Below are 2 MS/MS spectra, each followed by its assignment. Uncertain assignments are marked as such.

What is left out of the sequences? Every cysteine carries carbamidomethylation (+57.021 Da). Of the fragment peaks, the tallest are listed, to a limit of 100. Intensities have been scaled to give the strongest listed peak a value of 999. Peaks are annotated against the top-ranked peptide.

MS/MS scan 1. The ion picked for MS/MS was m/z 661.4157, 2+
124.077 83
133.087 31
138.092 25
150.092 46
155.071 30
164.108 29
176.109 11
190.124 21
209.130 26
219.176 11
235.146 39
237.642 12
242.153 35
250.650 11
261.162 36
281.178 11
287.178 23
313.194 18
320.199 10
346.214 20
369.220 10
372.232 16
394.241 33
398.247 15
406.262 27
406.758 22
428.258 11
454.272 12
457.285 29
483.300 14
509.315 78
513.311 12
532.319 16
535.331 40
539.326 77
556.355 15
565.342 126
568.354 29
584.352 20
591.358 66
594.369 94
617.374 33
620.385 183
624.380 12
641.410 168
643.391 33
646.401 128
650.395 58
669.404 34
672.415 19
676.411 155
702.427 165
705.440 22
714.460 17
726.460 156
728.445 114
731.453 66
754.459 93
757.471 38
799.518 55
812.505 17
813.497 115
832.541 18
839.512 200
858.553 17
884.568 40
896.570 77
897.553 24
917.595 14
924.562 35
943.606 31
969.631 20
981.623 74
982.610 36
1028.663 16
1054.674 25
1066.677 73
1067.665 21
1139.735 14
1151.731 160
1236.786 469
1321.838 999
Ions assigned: 584.352: y(6)-NH3, 591.358: b(6)-NH3, 714.460: y(7), 924.562: y(9)-NH3, 1054.674: y(10), 1151.731: y(11), 1321.838: precursor
Candidates, best first: {"AVPLNLIGLKAGR": 0.30}

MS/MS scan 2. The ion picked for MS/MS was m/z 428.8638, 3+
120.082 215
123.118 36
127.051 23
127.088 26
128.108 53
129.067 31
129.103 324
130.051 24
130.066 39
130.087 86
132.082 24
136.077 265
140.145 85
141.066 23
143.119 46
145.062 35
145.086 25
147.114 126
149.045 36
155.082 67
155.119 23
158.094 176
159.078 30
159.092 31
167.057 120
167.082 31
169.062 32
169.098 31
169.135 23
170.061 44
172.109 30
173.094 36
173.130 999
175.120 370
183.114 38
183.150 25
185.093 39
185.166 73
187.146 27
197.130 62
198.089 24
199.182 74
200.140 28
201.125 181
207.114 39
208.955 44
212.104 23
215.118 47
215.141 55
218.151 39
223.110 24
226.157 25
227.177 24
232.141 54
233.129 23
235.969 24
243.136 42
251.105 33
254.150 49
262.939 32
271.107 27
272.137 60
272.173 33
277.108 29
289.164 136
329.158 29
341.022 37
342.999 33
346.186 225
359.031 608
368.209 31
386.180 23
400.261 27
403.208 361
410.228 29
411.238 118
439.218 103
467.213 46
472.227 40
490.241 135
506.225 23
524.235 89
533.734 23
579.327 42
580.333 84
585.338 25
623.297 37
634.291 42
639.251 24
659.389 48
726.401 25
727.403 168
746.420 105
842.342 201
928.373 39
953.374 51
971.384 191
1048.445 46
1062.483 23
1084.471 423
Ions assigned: 127.051: int. GS-H2O, 145.062: int. GS, 145.086: y(3)^2, 158.094: y(1)-NH3, 173.130: a(2), 175.120: y(1), 183.114: b(2)-H2O, 199.182: int. LL-CO, 201.125: b(2), 215.118: y(2)-NH3, 227.177: int. LL, 232.141: y(2), 272.137: y(3)-NH3, 289.164: y(3), 329.158: y(4)-NH3, 346.186: y(4), 386.180: y(5)-NH3, 403.208: y(5), 472.227: y(6)-H2O, 490.241: y(6), 533.734: y(12)-H2O^2, 634.291: y(8), 953.374: y(11)-H2O, 971.384: y(11), 1084.471: y(12)
Candidates, best first: {"SLLEGEGSSGGGGR plus a sodium ion in place of a proton (+21.982 Da), site not determined": 0.90}

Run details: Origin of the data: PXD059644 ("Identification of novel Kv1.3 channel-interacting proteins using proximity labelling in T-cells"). The specimen is from Homo sapiens. Proximity-labelling proteomics to find proteins interacting with the Kv1.3 potassium channel in Jurkat T cells. TurboID was fused to the N or C terminus of Kv1.3, or to a C-terminal fusion lacking the PDZ-binding motif, and stably expressed. Biotinylated proteins (streptavidin pull-down) and whole-cell proteomes were compared with untransduced control cells (n=3 per group). Digestion: trypsin. Note that the instrument was Q Exactive. Fragments with a clear isotope pattern were recalculated as singly charged ions.